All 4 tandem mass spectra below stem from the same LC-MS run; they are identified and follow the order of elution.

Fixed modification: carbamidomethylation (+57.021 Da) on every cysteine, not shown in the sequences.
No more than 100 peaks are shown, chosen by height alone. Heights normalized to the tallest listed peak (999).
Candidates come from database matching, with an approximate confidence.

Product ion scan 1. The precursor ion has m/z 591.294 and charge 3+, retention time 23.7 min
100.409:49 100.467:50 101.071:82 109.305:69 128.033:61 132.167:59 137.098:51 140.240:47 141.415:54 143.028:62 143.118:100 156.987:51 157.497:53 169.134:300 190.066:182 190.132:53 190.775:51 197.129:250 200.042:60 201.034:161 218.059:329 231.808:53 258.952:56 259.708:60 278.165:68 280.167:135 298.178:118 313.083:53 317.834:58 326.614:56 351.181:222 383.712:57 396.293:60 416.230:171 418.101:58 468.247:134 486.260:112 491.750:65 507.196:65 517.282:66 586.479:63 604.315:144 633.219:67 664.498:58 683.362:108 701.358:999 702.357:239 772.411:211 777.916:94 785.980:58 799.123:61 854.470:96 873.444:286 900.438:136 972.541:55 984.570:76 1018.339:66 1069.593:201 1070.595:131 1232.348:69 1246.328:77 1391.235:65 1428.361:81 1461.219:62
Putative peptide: GCPVTSTPVTAPSTPSGR (strong, 90%)
Mods: only the fixed ones; Theoretical neutral mass: 1770.8570 Da; Organism: Homo sapiens; Neutral mass: 1770.860 Da; Order taken from the database: G1-C2, P3-V9, P15-R18
Assigned peaks: 190.066: a2+, 218.059: b2+, 280.167: internal-PVT-H2O, 298.178: internal-PVT, 351.181: y7++, 416.230: y4+, 486.260: internal-PVTST, 517.282: y5+, 604.315: y6+, 683.362: y7-H2O+, 701.358: y7+, 702.357: y7+ isotope, 772.411: y8+, 777.916: y16++, 873.444: y9+

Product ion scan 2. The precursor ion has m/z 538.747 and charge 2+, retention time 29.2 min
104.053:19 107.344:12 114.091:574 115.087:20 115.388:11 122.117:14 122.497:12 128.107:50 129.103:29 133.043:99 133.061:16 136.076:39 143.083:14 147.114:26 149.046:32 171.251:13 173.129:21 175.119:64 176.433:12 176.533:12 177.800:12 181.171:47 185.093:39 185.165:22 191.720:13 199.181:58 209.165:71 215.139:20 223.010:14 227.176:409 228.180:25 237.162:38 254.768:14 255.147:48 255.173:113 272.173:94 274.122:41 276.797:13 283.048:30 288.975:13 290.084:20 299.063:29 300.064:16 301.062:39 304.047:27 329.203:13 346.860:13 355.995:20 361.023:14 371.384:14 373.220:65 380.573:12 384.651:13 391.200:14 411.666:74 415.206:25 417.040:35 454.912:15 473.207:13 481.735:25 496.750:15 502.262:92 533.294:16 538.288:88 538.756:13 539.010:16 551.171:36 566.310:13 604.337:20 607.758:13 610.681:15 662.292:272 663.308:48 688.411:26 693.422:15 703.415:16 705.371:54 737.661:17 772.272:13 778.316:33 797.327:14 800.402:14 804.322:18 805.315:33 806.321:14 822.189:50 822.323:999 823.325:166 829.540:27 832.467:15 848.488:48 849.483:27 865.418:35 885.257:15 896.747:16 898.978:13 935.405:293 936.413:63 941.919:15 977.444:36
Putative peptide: (+42.01)-VLCCETPR (very strong, 99%)
Mods: acetylation on the N-terminus; Theoretical neutral mass: 1075.4791 Da; Organism: Homo sapiens; Neutral mass: 1075.479 Da; Order taken from the database: none
Assigned peaks: 114.091: a1+, 133.043: imm(C(cam)), 175.119: y1+, 227.176: a2+, 228.180: a2+ isotope, 237.162: b2-H2O+, 255.147: y2-NH3+, 255.173: b2+, 272.173: y2+, 274.122: internal-LC, 373.220: y3+, 411.666: y6++, 415.206: b3+, 502.262: y4+, 662.292: y5+, 804.322: y6-H2O+, 805.315: b6+, 806.321: b6+ isotope, 822.323: y6+, 823.325: y6+ isotope, 935.405: y7+, 936.413: y7+ isotope

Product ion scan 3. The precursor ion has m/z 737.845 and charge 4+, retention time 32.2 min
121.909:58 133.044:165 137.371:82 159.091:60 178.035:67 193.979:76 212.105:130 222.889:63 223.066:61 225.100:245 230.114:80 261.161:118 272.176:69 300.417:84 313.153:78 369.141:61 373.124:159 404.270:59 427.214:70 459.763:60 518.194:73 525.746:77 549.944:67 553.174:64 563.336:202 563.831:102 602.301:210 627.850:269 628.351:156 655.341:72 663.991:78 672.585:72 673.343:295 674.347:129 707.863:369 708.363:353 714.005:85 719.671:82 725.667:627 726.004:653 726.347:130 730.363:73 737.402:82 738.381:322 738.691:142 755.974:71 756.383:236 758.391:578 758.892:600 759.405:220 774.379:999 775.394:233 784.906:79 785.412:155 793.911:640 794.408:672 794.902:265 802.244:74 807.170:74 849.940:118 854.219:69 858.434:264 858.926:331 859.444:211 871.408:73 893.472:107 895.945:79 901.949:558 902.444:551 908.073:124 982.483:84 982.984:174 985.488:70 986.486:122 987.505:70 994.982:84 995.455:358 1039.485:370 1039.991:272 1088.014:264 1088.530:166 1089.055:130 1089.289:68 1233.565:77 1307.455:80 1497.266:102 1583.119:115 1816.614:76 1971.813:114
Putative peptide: KGETWATPN(+0.98)CSEATCEGNNVISLRPR (strong, 90%)
Mods: deamidation on N9; Theoretical neutral mass: 2947.3553 Da; Organism: Homo sapiens; Neutral mass: 2947.351 Da; Order taken from the database: K1-W5, N9-C10, G17-R24, P25-R26
Assigned peaks: 133.044: imm(C(cam)), 159.091: imm(W), 272.176: y2+, 427.214: b8-H2O++, 563.336: y10++, 602.301: b5+, 627.850: y11++, 628.351: y11++ isotope, 673.343: b6+, 674.347: b6+ isotope, 707.863: y12++, 708.363: y12++ isotope, 725.667: y19+++, 726.004: y19+++ isotope, 756.383: b7-H2O+, 758.391: y13++, 758.892: y13++ isotope, 774.379: b7+, 784.906: y14-H2O++, 785.412: y14-NH3++, 793.911: y14++, 794.408: y14++ isotope, 794.902: y14++ 2nd isotope, 858.434: y15++, 901.949: y16++, 902.444: y16++ isotope, 1039.485: y18++, 1039.991: y18++ isotope, 1088.014: y19++

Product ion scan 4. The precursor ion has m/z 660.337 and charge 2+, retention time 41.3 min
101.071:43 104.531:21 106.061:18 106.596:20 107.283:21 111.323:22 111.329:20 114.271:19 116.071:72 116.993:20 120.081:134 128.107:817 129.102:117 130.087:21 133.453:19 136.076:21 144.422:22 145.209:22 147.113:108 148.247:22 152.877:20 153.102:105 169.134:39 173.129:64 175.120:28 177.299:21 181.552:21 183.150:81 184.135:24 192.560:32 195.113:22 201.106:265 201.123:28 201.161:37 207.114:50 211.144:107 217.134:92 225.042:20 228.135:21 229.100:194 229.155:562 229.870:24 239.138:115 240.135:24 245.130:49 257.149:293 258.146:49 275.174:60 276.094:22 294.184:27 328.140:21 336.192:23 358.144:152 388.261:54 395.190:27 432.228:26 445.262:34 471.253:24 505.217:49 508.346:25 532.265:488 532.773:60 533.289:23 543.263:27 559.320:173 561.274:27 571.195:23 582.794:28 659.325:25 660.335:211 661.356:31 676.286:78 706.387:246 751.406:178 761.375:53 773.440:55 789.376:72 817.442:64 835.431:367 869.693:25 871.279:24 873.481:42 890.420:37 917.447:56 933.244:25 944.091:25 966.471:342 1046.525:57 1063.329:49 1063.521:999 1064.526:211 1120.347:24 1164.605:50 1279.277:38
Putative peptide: (+42.01)-LTPMEFGNLQK (very strong, 99%)
Mods: acetylation on the N-terminus; Theoretical neutral mass: 1318.6591 Da; Organism: Homo sapiens; Neutral mass: 1318.659 Da; Order taken from the database: G7-L9
Assigned peaks: 101.071: imm(Q), 120.081: imm(F), 128.107: a1+, 129.102: y1-H2O+, 130.087: y1-NH3+, 147.113: y1+, 201.106: internal-PM-CO, 228.135: internal-NL, 229.100: internal-PM, 229.155: a2+, 239.138: b2-H2O+, 257.149: b2+, 258.146: y2-NH3+, 275.174: y2+, 336.192: b3-H2O+, 358.144: internal-PME, 432.228: internal-FGNL, 532.265: y9++, 559.320: y5+, 582.794: y10++, 660.335: parent++, 706.387: y6+, 835.431: y7+, 966.471: y8+, 1063.521: y9+, 1064.526: y9+ isotope

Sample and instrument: The sample material stems from Homo sapiens. The protease used was trypsin. Fragmentation type: HCD.